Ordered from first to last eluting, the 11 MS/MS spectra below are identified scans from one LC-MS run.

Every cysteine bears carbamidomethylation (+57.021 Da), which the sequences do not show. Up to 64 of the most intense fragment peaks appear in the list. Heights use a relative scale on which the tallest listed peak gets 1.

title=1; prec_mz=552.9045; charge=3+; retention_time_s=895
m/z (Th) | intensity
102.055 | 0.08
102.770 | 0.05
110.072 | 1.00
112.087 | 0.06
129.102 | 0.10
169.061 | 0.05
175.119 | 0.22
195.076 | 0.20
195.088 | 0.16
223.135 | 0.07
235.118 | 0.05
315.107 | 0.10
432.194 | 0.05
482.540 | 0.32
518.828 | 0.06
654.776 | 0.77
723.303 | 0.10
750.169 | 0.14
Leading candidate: NPHGQMEECENRR
Probability: 90%
Peak assignments:
- 175.119: y1
- 223.135: y3++
- 432.194: y6++
- 654.776: y10++
- 723.303: y11++
- 482.540: y11+++
- 195.076: b2-NH3
- 195.088: int. HG
- 235.118: int. PH
- 102.055: Imm-E
- 110.072: Imm-H
- 112.087: Imm-R-NH3

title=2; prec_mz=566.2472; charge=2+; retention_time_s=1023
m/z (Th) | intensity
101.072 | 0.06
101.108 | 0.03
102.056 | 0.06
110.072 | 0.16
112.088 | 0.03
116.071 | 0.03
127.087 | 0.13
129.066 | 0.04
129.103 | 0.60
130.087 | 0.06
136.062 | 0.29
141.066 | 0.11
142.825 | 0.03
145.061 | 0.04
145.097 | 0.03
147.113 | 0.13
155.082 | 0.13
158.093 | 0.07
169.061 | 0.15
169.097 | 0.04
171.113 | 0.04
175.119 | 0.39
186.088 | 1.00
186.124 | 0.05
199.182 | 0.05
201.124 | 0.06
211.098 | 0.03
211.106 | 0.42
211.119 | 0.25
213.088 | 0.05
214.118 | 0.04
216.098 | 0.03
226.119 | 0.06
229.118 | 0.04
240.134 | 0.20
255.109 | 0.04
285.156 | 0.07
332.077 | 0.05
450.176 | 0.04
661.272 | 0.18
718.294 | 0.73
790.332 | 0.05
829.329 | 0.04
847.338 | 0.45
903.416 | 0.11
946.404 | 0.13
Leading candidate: ANVEGPNCDR
Probability: 99%
Peak assignments:
- 175.119: y1
- 450.176: y3
- 661.272: y5
- 718.294: y6
- 847.338: y7
- 946.404: y8
- 186.088: b2
- 285.156: b3
- 829.329: y7-H2O
- 169.061: b2-NH3
- 158.093: a2
- 127.087: int. GP-CO
- 155.082: int. GP
- 186.124: int. NV-CO
- 201.124: int. VE-CO
- 211.106: int. VE-H2O
- 214.118: int. NV
- 229.118: int. VE
- 102.056: Imm-E
- 112.088: Imm-R-NH3

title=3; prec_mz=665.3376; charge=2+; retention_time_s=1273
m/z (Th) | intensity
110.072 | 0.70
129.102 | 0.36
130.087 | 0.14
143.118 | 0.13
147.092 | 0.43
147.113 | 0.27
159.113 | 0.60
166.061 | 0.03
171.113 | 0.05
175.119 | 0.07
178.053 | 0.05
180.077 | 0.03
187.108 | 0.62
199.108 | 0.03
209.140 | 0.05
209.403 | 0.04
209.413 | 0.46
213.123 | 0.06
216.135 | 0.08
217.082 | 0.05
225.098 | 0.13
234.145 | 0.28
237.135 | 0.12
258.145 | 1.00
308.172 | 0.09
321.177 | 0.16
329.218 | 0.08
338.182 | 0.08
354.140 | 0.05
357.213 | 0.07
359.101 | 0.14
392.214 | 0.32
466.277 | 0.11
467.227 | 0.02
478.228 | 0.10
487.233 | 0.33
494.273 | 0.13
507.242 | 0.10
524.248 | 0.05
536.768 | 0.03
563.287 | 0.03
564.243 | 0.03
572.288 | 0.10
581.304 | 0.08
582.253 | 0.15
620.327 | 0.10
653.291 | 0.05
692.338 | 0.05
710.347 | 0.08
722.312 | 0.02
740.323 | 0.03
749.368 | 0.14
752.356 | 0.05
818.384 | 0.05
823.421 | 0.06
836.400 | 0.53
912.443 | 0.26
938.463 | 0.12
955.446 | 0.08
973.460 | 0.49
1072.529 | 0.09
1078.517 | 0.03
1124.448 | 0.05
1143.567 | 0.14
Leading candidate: SVAVHSEIDASSK
Probability: 99%
Peak assignments:
- 147.113: y1
- 234.145: y2
- 321.177: y3
- 392.214: y4
- 507.242: y5
- 620.327: y6
- 749.368: y7
- 836.400: y8
- 973.460: y9
- 487.233: y9++
- 1072.529: y10
- 536.768: y10++
- 1143.567: y11
- 572.288: y11++
- 187.108: b2
- 258.145: b3
- 357.213: b4
- 494.273: b5
- 581.304: b6
- 710.347: b7
- 938.463: b9
- 129.102: y1-H2O
- 130.087: y1-NH3
- 216.135: y2-H2O
- 818.384: y8-H2O
- 955.446: y9-H2O
- 478.228: y9-H2O++
- 692.338: b7-H2O
- 1078.517: b11-H2O
- 159.113: a2
- 329.218: a4
- 466.277: a5
- 143.118: int. VA-CO
- 171.113: int. VA
- 209.140: int. VH-CO
- 217.082: int. SE
- 225.098: int. HS
- 237.135: int. VH
- 308.172: int. AVH
- 354.140: int. HSE
- 467.227: int. HSEI
- 110.072: Imm-H

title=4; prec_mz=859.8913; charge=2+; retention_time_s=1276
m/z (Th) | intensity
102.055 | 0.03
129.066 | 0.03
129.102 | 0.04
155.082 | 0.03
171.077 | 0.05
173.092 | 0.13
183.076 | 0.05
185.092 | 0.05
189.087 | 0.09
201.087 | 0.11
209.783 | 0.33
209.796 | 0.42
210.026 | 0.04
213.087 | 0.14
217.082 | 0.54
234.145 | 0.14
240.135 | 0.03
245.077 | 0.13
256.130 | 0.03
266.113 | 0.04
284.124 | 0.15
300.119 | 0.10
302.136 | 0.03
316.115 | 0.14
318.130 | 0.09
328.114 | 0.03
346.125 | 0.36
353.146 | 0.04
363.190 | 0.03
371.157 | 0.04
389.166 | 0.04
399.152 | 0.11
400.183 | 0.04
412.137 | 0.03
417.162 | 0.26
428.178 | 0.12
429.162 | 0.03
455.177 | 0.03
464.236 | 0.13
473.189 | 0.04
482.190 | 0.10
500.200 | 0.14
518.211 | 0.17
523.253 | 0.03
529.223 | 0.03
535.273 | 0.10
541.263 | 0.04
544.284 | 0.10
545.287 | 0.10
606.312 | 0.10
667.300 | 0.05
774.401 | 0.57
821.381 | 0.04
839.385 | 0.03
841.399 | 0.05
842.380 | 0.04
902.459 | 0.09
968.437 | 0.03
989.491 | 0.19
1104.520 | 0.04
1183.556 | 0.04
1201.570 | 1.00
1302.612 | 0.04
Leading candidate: TDEATPDSGAPAAATESK
Probability: 99%
Peak assignments:
- 234.145: y2
- 363.190: y3
- 464.236: y4
- 535.273: y5
- 606.312: y6
- 774.401: y8
- 902.459: y10
- 989.491: y11
- 1104.520: y12
- 1201.570: y13
- 1302.612: y14
- 217.082: b2
- 346.125: b3
- 417.162: b4
- 518.211: b5
- 129.102: y1-H2O
- 1183.556: y13-H2O
- 328.114: b3-H2O
- 399.152: b4-H2O
- 500.200: b5-H2O
- 189.087: a2
- 318.130: a3
- 389.166: a4
- 129.066: int. GA
- 155.082: int. AT-H2O
- 173.092: int. AT
- 183.076: int. EA-H2O
- 185.092: int. PD-CO
- 201.087: int. EA
- 213.087: int. PD
- 240.135: int. APA
- 245.077: int. DE
- 284.124: int. EAT-H2O
- 300.119: int. PDS
- 302.136: int. EAT
- 316.115: int. DEA
- 428.178: int. PDSGA
- 541.263: int. PAAATE
- 102.055: Imm-E

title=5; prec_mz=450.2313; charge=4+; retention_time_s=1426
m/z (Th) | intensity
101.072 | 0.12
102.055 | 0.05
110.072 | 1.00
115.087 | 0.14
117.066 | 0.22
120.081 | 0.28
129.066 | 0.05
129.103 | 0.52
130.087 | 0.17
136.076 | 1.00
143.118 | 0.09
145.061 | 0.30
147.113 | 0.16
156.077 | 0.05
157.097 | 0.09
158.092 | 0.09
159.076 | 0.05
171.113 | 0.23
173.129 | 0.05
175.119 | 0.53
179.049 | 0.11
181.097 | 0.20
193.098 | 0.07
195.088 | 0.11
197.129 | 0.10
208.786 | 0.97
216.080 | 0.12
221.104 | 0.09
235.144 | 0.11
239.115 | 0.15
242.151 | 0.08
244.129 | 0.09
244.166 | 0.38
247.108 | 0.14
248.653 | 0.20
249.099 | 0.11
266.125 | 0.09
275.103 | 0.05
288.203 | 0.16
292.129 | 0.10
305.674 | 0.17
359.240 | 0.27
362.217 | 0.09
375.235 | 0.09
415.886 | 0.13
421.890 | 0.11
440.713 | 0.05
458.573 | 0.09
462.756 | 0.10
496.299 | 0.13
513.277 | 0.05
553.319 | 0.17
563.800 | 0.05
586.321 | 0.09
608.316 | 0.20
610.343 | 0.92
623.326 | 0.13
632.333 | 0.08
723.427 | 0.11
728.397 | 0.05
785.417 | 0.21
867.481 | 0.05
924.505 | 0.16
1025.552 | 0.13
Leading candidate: SGVYQHTTGGSLGGHAIR
Probability: 99%
Peak assignments:
- 175.119: y1
- 288.203: y2
- 359.240: y3
- 496.299: y4
- 248.653: y4++
- 553.319: y5
- 610.343: y6
- 305.674: y6++
- 723.427: y7
- 362.217: y7++
- 867.481: y9
- 924.505: y10
- 462.756: y10++
- 1025.552: y11
- 513.277: y11++
- 563.800: y12++
- 632.333: y13++
- 421.890: y13+++
- 145.061: b2
- 244.129: b3
- 158.092: y1-NH3
- 623.326: y13-H2O++
- 117.066: a2
- 129.103: int. GV-CO
- 143.118: int. LG-CO
- 157.097: int. GV
- 159.076: int. TG
- 171.113: int. LG
- 195.088: int. GH
- 221.104: int. HT-H2O
- 239.115: int. HT
- 266.125: int. QH
- 292.129: int. YQ
- 101.072: Imm-Q
- 110.072: Imm-H
- 136.076: Imm-Y

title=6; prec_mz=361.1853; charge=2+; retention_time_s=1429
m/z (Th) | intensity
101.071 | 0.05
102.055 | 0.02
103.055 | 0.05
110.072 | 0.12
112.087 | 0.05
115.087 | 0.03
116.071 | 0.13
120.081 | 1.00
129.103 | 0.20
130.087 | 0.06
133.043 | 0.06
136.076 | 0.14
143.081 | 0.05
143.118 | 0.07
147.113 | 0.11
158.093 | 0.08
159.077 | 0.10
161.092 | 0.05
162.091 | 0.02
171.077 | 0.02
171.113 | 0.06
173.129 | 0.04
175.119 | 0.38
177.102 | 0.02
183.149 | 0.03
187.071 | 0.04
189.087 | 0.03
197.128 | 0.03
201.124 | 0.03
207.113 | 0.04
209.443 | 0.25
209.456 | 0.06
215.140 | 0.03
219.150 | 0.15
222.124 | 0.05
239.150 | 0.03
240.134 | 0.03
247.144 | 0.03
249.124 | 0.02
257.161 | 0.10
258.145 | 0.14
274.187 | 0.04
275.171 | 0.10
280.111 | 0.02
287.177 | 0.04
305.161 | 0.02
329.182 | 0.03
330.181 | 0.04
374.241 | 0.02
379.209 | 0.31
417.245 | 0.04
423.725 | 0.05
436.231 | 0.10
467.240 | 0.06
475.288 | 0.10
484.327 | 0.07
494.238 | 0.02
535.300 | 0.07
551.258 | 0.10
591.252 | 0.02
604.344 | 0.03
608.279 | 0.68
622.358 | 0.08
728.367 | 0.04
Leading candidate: IGGDGFR
Probability: 98%
Peak assignments:
- 175.119: y1
- 379.209: y3
- 494.238: y4
- 551.258: y5
- 608.279: y6
- 171.113: b2
- 158.093: y1-NH3
- 305.161: y2-NH3
- 591.252: y6-NH3
- 143.118: a2
- 112.087: Imm-R-NH3
- 120.081: Imm-F

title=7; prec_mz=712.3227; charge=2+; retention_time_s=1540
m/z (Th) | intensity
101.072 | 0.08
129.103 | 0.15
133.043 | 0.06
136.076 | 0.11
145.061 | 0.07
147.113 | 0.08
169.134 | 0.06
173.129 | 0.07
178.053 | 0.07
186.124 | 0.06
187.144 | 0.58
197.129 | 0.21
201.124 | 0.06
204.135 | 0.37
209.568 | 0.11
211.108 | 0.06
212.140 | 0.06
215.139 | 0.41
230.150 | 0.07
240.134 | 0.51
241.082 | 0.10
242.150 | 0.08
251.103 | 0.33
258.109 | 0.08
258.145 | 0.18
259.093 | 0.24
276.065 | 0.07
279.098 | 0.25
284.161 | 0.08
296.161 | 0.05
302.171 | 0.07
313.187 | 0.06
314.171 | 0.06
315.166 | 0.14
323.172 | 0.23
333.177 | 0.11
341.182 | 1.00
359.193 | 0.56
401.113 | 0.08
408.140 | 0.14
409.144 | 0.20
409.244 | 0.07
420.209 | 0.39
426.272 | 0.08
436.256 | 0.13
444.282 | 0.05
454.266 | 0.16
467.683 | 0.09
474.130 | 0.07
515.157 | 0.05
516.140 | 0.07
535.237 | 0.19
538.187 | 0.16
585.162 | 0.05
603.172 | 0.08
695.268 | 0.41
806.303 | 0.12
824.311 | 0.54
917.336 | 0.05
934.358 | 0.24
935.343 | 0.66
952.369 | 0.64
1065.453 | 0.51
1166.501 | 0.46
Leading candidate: GSITIQECDSEGK
Probability: 99%
Peak assignments:
- 147.113: y1
- 204.135: y2
- 333.177: y3
- 420.209: y4
- 535.237: y5
- 695.268: y6
- 824.311: y7
- 952.369: y8
- 1065.453: y9
- 1166.501: y10
- 145.061: b2
- 258.145: b3
- 359.193: b4
- 129.103: y1-H2O
- 186.124: y2-H2O
- 315.166: y3-H2O
- 806.303: y7-H2O
- 934.358: y8-H2O
- 935.343: y8-NH3
- 467.683: y8-H2O++
- 240.134: b3-H2O
- 341.182: b4-H2O
- 454.266: b5-H2O
- 230.150: a3
- 173.129: int. SI-CO
- 187.144: int. IT-CO
- 197.129: int. IT-H2O
- 201.124: int. SI
- 215.139: int. IT
- 242.150: int. IQ
- 258.109: int. QE
- 276.065: int. CD
- 284.161: int. SIT-H2O
- 302.171: int. SIT
- 101.072: Imm-Q
- 133.043: Imm-C(cam)

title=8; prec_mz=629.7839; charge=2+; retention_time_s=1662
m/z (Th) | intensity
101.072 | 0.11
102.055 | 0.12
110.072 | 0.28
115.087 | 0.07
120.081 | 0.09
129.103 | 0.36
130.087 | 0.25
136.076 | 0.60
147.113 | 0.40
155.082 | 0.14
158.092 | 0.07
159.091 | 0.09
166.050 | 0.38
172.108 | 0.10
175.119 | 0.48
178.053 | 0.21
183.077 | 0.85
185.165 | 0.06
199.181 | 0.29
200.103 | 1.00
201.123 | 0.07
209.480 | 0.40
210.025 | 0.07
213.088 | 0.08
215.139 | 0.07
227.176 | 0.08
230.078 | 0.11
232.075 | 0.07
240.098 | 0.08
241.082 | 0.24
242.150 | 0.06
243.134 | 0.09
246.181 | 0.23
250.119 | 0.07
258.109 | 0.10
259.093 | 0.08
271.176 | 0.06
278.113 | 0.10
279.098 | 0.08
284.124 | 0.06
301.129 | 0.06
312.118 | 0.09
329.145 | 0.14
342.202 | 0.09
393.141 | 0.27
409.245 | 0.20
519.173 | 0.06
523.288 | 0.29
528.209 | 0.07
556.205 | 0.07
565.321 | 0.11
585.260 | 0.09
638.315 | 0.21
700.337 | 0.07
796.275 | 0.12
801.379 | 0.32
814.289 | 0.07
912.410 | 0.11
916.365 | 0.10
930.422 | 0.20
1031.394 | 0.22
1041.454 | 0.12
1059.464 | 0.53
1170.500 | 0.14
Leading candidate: AQEEYDNYVK
Probability: 99%
Peak assignments:
- 147.113: y1
- 246.181: y2
- 409.245: y3
- 523.288: y4
- 638.315: y5
- 801.379: y6
- 930.422: y7
- 1059.464: y8
- 200.103: b2
- 329.145: b3
- 129.103: y1-H2O
- 130.087: y1-NH3
- 912.410: y7-H2O
- 1041.454: y8-H2O
- 1170.500: y9-NH3
- 585.260: y9-H2O++
- 183.077: b2-NH3
- 312.118: b3-NH3
- 172.108: a2
- 230.078: int. DN
- 240.098: int. QE-H2O
- 241.082: int. EE-H2O
- 250.119: int. NY-CO
- 258.109: int. QE
- 259.093: int. EE
- 278.113: int. NY
- 279.098: int. YD
- 393.141: int. YDN
- 556.205: int. YDNY
- 101.072: Imm-Q
- 102.055: Imm-E
- 136.076: Imm-Y

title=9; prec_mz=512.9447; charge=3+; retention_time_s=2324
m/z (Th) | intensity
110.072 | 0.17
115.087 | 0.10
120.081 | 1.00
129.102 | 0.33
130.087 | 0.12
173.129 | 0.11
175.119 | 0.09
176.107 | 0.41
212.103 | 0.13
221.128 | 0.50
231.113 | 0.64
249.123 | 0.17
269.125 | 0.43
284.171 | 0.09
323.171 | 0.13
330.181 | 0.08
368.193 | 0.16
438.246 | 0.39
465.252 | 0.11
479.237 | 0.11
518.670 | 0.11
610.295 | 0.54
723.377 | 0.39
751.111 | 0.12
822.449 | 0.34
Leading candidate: FTVPNGVVLGDGPHK
Probability: 90%
Peak assignments:
- 284.171: y2
- 438.246: y4
- 610.295: y6
- 723.377: y7
- 822.449: y8
- 249.123: b2
- 129.102: y1-H2O
- 130.087: y1-NH3
- 231.113: b2-H2O
- 330.181: b3-H2O
- 221.128: a2
- 212.103: int. PN
- 269.125: int. PNG
- 368.193: int. VPNG
- 110.072: Imm-H
- 120.081: Imm-F

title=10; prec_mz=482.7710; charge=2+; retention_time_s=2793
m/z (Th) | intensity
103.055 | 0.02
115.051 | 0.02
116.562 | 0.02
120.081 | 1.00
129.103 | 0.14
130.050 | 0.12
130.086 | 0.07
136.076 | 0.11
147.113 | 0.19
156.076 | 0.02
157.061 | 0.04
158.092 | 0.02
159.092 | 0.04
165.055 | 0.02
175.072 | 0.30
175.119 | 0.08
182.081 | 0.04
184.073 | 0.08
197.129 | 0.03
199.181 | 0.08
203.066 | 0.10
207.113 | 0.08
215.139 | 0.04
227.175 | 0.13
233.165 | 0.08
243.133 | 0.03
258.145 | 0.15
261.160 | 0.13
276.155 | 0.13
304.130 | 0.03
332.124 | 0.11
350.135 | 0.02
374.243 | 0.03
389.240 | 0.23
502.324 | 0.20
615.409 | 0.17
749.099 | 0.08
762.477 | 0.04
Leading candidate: DSFLILEK
Probability: 99%
Peak assignments:
- 147.113: y1
- 276.155: y2
- 389.240: y3
- 502.324: y4
- 615.409: y5
- 762.477: y6
- 203.066: b2
- 350.135: b3
- 129.103: y1-H2O
- 130.086: y1-NH3
- 258.145: y2-H2O
- 332.124: b3-H2O
- 175.072: a2
- 199.181: int. LI-CO
- 215.139: int. LE-CO
- 227.175: int. LI
- 233.165: int. FL-CO
- 243.133: int. LE
- 261.160: int. FL
- 374.243: int. FLI
- 120.081: Imm-F

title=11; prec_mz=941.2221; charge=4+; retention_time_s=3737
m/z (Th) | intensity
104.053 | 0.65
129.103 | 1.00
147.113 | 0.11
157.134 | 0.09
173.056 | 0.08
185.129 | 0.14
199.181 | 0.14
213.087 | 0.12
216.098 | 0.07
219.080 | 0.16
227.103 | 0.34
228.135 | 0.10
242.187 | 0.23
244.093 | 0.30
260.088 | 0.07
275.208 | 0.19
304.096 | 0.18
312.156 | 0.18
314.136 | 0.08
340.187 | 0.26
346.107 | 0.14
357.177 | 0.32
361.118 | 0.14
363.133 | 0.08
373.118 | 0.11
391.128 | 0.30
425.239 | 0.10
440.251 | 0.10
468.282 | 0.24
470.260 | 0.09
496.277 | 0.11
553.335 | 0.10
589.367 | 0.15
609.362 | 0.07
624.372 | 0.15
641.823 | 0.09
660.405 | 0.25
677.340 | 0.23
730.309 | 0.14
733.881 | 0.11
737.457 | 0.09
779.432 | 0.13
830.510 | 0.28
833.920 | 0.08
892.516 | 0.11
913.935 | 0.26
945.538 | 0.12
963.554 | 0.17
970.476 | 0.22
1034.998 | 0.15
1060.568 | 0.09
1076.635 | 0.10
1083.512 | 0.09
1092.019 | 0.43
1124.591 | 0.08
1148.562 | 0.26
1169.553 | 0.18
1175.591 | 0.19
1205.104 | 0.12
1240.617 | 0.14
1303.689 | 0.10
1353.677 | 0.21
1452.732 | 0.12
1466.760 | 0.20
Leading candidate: GDMSPELKPDVLALINEICAEYKDDDGIASNLKK
Probability: 99%
Peak assignments:
- 147.113: y1
- 275.208: y2
- 589.367: y5
- 660.405: y6
- 830.510: y8
- 945.538: y9
- 1060.568: y10
- 1175.591: y11
- 1303.689: y12
- 833.920: y15++
- 913.935: y16++
- 970.476: y17++
- 1034.998: y18++
- 1092.019: y19++
- 1205.104: y21++
- 1240.617: y22++
- 1452.732: y26++
- 1124.591: y30+++
- 173.056: b2
- 304.096: b3
- 391.128: b4
- 730.309: b7
- 1169.553: b11
- 641.823: b12++
- 1353.677: b13
- 677.340: b13++
- 1466.760: b14
- 733.881: b14++
- 1148.562: b21++
- 129.103: y1-H2O
- 1083.512: y19-NH3++
- 373.118: b4-H2O
- 363.133: a4
- 157.134: int. LA-CO
- 185.129: int. LA
- 213.087: int. PD
- 216.098: int. NE-CO
- 219.080: int. MS
- 227.103: int. PE
- 228.135: int. IN
- 242.187: int. LK
- 244.093: int. NE
- 312.156: int. PDV
- 314.136: int. SPE
- 340.187: int. PEL
- 357.177: int. INE
- 361.118: int. CAE
- 425.239: int. PDVL
- 440.251: int. KPDV
- 468.282: int. PELK
- 470.260: int. LINE
- 496.277: int. PDVLA
- 609.362: int. PDVLAL
- 104.053: Imm-M

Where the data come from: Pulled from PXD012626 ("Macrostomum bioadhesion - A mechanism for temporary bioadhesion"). The sample was prepared from Macrostomum lignano. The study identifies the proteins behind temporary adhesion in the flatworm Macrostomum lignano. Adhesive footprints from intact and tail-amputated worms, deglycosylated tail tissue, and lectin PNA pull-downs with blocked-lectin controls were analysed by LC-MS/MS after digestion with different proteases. Experimental condition: strain: DV1; material: tail tissue; extract: deglycosylated. The peptides come from proteins digested with trypsin. Acquired on Q Exactive with HCD.